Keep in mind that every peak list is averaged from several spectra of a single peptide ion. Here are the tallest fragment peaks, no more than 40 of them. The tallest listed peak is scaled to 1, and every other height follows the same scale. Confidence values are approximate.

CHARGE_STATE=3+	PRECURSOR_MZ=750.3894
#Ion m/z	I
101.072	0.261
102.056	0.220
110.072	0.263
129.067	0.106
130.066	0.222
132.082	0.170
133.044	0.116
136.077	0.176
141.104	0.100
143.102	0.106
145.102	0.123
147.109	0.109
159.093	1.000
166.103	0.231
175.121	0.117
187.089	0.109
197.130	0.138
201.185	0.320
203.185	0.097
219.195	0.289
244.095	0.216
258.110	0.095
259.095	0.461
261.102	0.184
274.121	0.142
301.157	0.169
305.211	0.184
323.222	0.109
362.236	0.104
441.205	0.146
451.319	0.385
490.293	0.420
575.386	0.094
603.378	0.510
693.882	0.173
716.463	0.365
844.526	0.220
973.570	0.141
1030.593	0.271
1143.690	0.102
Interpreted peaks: 362.236 -> b1 +[iTRAQ8plex]-G, 490.293 -> b2 +Q, 603.378 -> b3 +I, 716.463 -> b4 +L, 844.526 -> b5 +Q, 973.570 -> b6 +E, 1030.593 -> b7 +G, 1143.690 -> b8 +I, 575.386 -> a3, 101.072 -> immonium Q, 102.056 -> immonium E, 133.044 -> immonium C(cam), 159.093 -> immonium W, 305.211 -> whole tag
Leading candidate: [iTRAQ8plex]-GQILQEGINELGAGC[Carbamidomethyl]SWL, 0.90
Modified residues: an iTRAQ 8-plex tag on the N-terminus and carbamidomethylation on C15
Chemical formula: C91[13C]7H157N26[15N]O31S
Share of listed intensity explained: 46%
From protein: Pyruvate dehydrogenase E1 component (aceE, P0AFG8)
Residues: 563-580
Species: Escherichia coli
Stretches of unproven order: N9-L18

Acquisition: Species of origin: Escherichia coli. Peptides were fragmented with HCD.